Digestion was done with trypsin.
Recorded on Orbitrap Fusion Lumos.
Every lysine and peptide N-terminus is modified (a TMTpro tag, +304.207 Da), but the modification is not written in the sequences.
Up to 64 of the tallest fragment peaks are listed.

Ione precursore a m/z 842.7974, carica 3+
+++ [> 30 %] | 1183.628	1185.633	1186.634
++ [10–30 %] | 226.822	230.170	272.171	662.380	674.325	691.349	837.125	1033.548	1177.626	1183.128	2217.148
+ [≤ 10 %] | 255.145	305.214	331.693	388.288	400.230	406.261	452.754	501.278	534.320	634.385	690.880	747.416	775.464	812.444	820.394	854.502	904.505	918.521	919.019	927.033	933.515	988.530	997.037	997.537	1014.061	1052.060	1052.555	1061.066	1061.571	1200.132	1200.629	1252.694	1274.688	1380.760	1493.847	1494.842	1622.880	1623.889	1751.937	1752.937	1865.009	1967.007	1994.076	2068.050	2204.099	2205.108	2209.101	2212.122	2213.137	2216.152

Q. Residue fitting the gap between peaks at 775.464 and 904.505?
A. The step is 129.041; glutamate (E) has residue mass 129.043 and matches it.

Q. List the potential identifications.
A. TQQIEELQKEW[Trp->Kynurenin]TQPR
Certainty: 90%

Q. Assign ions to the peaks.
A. 255.145 [y2-NH3]; 272.171 [y2]; 305.214 [whole tag]; 400.230 [y3]; 406.261 [b1]; 501.278 [y4]; 534.320 [b2]; 634.385 [a3]; 662.380 [b3]; 674.325 [y5-NH3]; 690.880 [y8++]; 691.349 [y5]; 747.416 [y9++]; 775.464 [b4]; 820.394 [y6]; 837.125 [parent-NH3+++]; 904.505 [b5]; 918.521 [b10++]; 919.019 [b10++ isotope]; 988.530 [y13-NH3++]; 997.037 [y13++]; 997.537 [y13++ isotope]; 1033.548 [b6]; 1052.060 [y14-H2O++]; 1052.555 [y14-NH3++]; 1061.066 [y14++]; 1061.571 [y14++ isotope]; 1252.694 [y7]; 1274.688 [b8]; 1380.760 [y8]; 1493.847 [y9]; 1494.842 [y9 isotope]; 1622.880 [y10]; 1623.889 [y10 isotope]; 1751.937 [y11]; 1752.937 [y11 isotope]; 1865.009 [y12]

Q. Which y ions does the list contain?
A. y2, y3, y4, y5, y6, y7, y8, y9, y10, y11, y12, y13 and y14.

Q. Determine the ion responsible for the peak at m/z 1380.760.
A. That's y8 at m/z 1380.760, in other words the last 8 residues (QKEWTQPR), charge 1+.

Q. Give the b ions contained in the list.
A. b1, b2, b3, b4, b5, b6, b8 and b10.